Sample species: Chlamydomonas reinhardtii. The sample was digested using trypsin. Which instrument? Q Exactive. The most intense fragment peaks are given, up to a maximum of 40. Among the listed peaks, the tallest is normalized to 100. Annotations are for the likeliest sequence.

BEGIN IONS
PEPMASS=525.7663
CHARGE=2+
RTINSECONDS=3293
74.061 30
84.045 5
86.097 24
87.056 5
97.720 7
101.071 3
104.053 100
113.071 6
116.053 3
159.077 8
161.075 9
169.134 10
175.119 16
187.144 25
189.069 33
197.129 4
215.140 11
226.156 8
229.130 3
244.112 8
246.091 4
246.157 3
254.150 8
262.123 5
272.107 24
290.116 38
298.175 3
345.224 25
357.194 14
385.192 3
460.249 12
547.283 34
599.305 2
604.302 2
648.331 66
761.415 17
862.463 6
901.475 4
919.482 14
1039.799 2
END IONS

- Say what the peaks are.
  175.12 y1 +R, 246.16 y2 +A, 345.22 y3 +V, 460.25 y4 +D, 547.28 y5 +S, 648.33 y6 +T, 761.42 y7 +L, 862.46 y8 +T, 919.48 y9 +G, 189.07 b2 +MG, 290.12 b3 +T, 229.13 y2-NH3, 901.48 y9-H2O, 272.11 b3-H2O, 385.19 b4-H2O, 161.08 a2, 262.12 a3, 159.08 int GT, 187.14 int TL-CO, 197.13 int TL-H2O, 215.14 int TL, 74.06 immonium T, 86.10 immonium L/I, 104.05 immonium M

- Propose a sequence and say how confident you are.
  {"MGTLTSDVAR": "99%"}